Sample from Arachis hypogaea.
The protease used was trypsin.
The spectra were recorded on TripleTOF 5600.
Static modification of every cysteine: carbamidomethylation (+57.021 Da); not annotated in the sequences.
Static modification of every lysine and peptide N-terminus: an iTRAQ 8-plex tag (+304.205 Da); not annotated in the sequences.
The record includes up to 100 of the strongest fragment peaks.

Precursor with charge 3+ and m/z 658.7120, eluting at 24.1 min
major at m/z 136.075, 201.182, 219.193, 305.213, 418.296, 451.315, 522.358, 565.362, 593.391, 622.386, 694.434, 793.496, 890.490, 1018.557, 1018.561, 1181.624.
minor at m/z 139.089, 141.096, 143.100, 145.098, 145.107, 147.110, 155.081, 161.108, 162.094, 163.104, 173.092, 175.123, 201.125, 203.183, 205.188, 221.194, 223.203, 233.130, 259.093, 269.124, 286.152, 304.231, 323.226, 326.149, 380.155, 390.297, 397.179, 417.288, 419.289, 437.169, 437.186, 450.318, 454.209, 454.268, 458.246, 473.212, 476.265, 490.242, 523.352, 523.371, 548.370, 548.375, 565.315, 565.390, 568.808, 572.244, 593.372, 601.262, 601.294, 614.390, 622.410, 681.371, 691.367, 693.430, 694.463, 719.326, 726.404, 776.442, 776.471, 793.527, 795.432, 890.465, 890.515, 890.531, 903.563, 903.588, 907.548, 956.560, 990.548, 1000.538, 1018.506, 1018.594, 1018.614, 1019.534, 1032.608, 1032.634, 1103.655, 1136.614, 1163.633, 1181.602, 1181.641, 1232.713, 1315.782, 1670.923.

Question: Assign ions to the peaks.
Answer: 451.315 (y1); 522.358 (y2); 593.391 (y3); 694.434 (y4); 793.496 (y5); 956.560 (y6); 418.296 (b1); 565.362 (b2); 622.386 (b3); 776.471 (b5); 890.515 (b6); 1018.561 (b7); 1181.624 (b8); 1181.641 (y8-NH3); 1000.538 (b7-H2O); 1163.633 (b8-H2O); 390.297 (a1); 145.098 (int. TA-CO); 155.081 (int. GP); 173.092 (int. TA); 201.125 (int. VT); 269.124 (int. PGN); 397.179 (int. PGNQ); 136.075 (Y immonium); 305.213 (intact tag)

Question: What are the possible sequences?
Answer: IFGPGNQYVTAAK, 99%

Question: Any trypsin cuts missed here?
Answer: No.